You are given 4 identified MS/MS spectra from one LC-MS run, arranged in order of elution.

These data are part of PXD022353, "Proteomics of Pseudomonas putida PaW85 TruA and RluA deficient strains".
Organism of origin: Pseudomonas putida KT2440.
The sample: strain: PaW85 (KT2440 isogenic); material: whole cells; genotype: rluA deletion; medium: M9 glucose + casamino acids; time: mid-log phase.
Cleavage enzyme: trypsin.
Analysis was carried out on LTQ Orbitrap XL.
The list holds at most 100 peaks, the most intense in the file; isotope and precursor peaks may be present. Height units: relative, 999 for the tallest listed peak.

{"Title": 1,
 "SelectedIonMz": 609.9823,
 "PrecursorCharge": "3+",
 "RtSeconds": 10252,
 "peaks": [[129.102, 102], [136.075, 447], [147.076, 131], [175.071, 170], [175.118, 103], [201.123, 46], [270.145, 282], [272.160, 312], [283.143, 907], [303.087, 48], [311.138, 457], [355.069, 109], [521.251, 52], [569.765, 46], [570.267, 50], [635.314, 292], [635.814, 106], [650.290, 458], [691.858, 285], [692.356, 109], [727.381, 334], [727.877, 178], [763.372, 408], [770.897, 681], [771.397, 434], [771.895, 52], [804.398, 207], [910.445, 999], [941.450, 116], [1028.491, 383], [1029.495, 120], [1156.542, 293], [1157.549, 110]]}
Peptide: SSLSALIQSHSQWVER
Certainty: almost certain, 99%
Mods: none
Molecular formula: C79H126N24O26
Precursor mass error: -1.3 ppm
Bond coverage: 10 of 15
Protein: histidine kinase (PP_0769, Q88PS9)
Protein's organism: Pseudomonas putida
Precursor neutral mass: 1826.925 Da
Fragment annotation:
m/z 770.90: y13^2
m/z 771.40: y13^2 M+1
m/z 1028.49: y8
m/z 727.38: y12^2
m/z 272.16: int. LSA
m/z 1156.54: y9
m/z 635.31: y10^2
m/z 691.86: y11^2
m/z 270.15: b3-H2O
m/z 804.40: y6
m/z 727.88: y12^2 M+1
m/z 175.07: b2
m/z 147.08: a2
m/z 1029.50: y8 M+1
m/z 941.45: y7
m/z 1157.55: y9 M+1
m/z 692.36: y11^2 M+1
m/z 635.81: y10^2 M+1
m/z 175.12: y1
m/z 771.90: y13^2 M+2
m/z 570.27: y9-NH3^2
m/z 569.77: y9-H2O^2
m/z 201.12: int. SL

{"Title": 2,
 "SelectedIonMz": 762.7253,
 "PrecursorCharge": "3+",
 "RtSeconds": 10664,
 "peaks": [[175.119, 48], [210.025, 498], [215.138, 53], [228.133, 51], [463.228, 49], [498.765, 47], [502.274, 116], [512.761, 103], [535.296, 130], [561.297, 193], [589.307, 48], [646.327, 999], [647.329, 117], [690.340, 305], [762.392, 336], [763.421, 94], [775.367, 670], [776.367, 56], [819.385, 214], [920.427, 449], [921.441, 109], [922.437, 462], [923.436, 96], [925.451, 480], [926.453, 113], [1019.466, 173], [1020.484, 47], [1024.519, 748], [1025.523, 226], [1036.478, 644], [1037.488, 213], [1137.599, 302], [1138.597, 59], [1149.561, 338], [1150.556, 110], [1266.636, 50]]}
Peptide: VQHAVFGEGVILNFEGSGAQAR
Certainty: almost certain, 99%
Mods: none
Molecular formula: C101H156N30O31
Precursor mass error: -0.5 ppm
Bond coverage: 12 of 21
Protein: DNA helicase II (uvrD, Q88C31)
Protein's organism: Pseudomonas putida
Precursor neutral mass: 2285.154 Da
Fragment annotation:
m/z 646.33: y7
m/z 1024.52: b10
m/z 775.37: y8
m/z 1036.48: y10
m/z 925.45: b9
m/z 922.44: y9
m/z 1149.56: y11
m/z 1137.60: b11
m/z 1025.52: b10 M+1
m/z 1037.49: y10 M+1
m/z 1019.47: y10-NH3
m/z 535.30: b5
m/z 647.33: y7 M+1
m/z 502.27: y5
m/z 926.45: b9 M+1
m/z 1150.56: y11 M+1
m/z 512.76: b10^2
m/z 923.44: y9 M+1
m/z 1138.60: b11 M+1
m/z 776.37: y8 M+1
m/z 228.13: b2
m/z 463.23: b9^2
m/z 589.31: y6
m/z 175.12: y1

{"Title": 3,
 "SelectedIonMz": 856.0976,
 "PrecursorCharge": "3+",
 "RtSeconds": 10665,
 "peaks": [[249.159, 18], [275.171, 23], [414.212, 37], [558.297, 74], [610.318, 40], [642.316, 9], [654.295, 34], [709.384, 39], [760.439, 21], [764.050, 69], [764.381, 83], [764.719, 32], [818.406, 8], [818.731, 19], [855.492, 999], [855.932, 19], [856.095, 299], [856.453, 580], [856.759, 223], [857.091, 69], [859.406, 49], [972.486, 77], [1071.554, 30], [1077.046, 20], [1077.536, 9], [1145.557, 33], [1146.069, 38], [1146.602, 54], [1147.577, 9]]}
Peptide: IYHIDRGYEC[+57.0215]IEEKLQMLGAK
Certainty: highly likely, 90%
Mods: carbamidomethylation on C10
Molecular formula: C113H180N30O34S2
Precursor mass error: -0.4 ppm
Bond coverage: 8 of 20
Protein: UDP-N-acetylglucosamine 1-carboxyvinyltransferase (murA, Q88P88)
Protein's organism: Pseudomonas putida
Precursor neutral mass: 2565.271 Da
Fragment annotation:
m/z 856.10: prec^3
m/z 764.38: y19^3 M+1
m/z 764.05: y19^3
m/z 1146.60: y10
m/z 414.21: b3
m/z 654.30: b10^2
m/z 1145.56: y19^2
m/z 764.72: y19^3 M+2
m/z 275.17: y3
m/z 760.44: y7
m/z 1077.05: y18^2
m/z 249.16: a2
m/z 642.32: b5
m/z 818.41: y20^3
Likely interfering peptide: VGADADLVLWDPQGTR (2+, m/z 856.93): y5 558.30, y7 859.41, y8 972.49, y9 1071.55

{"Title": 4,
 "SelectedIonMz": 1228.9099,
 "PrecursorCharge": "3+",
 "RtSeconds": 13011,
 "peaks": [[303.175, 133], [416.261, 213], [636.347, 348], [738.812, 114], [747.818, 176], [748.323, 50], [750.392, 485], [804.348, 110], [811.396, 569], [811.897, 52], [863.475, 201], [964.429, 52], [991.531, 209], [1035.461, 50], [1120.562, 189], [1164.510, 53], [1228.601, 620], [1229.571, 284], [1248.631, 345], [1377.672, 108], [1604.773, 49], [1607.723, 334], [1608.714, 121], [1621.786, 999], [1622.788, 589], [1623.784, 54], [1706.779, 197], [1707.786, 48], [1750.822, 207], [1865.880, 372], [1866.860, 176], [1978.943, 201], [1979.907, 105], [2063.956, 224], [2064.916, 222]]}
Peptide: VC[+57.0215]GYAHYIAEADSGLVLDEPFEQEQLNGYLQR
Certainty: almost certain, 99%
Mods: carbamidomethylation on C2
Molecular formula: C163H242N42O54S
Precursor mass error: -3.4 ppm
Bond coverage: 18 of 31
Protein: Lipopolysaccharide glucosyltransferase I (waaG, Q88QZ1)
Protein's organism: Pseudomonas putida
Precursor neutral mass: 3683.708 Da
Fragment annotation:
m/z 1621.79: y13
m/z 1622.79: y13 M+1
m/z 811.40: y13^2
m/z 750.39: y6
m/z 1865.88: y15
m/z 636.35: y5
m/z 1248.63: y10
m/z 1607.72: b15
m/z 2063.96: b19
m/z 416.26: y3
m/z 991.53: y8
m/z 1750.82: y14
m/z 1978.94: y16
m/z 863.48: y7
m/z 1706.78: b16
m/z 1120.56: y9
m/z 747.82: b14^2
m/z 303.18: y2
m/z 1608.71: b15 M+1
m/z 738.81: b14-H2O^2
m/z 804.35: b15^2
m/z 1377.67: y11
m/z 1623.78: y13 M+2
m/z 1164.51: b10
m/z 811.90: y13^2 M+1
m/z 964.43: b8
m/z 1035.46: b9
m/z 748.32: b14^2 M+1
m/z 1604.77: y13-NH3
m/z 1707.79: b16 M+1